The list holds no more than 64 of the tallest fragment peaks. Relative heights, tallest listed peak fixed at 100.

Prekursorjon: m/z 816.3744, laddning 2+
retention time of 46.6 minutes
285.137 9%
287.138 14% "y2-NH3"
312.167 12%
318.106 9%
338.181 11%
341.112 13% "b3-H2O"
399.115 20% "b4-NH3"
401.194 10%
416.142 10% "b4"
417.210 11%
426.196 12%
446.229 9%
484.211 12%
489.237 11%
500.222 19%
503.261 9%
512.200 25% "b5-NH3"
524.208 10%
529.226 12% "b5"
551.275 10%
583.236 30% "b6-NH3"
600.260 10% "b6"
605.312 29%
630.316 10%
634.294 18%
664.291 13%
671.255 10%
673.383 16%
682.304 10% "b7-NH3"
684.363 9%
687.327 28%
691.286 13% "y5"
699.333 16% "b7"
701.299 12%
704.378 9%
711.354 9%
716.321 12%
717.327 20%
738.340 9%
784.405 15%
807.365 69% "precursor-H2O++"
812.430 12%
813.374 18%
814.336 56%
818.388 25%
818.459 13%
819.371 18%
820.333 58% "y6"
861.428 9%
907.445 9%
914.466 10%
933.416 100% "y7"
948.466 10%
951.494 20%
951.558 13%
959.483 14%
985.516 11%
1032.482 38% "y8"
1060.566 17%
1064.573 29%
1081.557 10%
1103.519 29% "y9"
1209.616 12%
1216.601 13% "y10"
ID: QDDGLAVIEEEEER [90%]
Formula: C66H106N18O30
Calculated monoisotopic mass: 1630.7322 Da
Cleavages seen: 6 of 13
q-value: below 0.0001

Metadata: The origin of the sample is Arabidopsis thaliana. Experimental condition: extract: IgG bead affinity purification, in-gel tryptic digest. Peptides were generated by digestion with trypsin. What were the spectra measured on? maXis.